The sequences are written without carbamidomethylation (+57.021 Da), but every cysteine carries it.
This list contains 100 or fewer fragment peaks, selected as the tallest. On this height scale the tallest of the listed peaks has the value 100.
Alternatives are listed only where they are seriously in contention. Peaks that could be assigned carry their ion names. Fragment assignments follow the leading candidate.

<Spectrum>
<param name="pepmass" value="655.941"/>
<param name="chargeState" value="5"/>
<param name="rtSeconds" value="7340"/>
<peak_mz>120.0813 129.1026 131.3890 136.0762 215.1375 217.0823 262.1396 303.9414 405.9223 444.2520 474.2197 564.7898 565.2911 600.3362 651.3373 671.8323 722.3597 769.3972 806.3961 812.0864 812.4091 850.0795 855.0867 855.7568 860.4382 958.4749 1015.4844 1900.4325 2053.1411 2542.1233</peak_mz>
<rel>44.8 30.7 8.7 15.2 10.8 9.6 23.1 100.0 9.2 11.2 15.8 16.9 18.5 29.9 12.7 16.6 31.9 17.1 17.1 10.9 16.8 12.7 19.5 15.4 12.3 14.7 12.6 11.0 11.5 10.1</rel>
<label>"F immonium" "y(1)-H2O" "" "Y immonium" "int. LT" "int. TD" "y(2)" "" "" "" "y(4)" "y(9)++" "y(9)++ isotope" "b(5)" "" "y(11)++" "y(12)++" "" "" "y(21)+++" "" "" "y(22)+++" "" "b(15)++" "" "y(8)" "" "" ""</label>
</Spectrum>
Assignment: TKEQILEEFSKVTEGLTDVILYHQPDDK
Estimated probability: 90%
Could also be: none
Formula: C146H231N35O50
Theoretical neutral mass: 3274.6609 Da
Intensity explained: 54%
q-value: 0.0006
Organism: Mus musculus
Observed mass: 3274.669 Da
Order not shown by the fragments: T1-I5, E8-G15, D18-V19, L21-Q24, P25-D26, D27-K28

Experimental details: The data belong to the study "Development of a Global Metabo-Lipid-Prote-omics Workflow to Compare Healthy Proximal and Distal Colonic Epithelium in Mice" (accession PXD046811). The sample material stems from Mus musculus. Recorded for this sample: genotype: wild type; health: healthy. The protease used was trypsin. MS2 spectra: HCD, acquired on Q Exactive HF-X.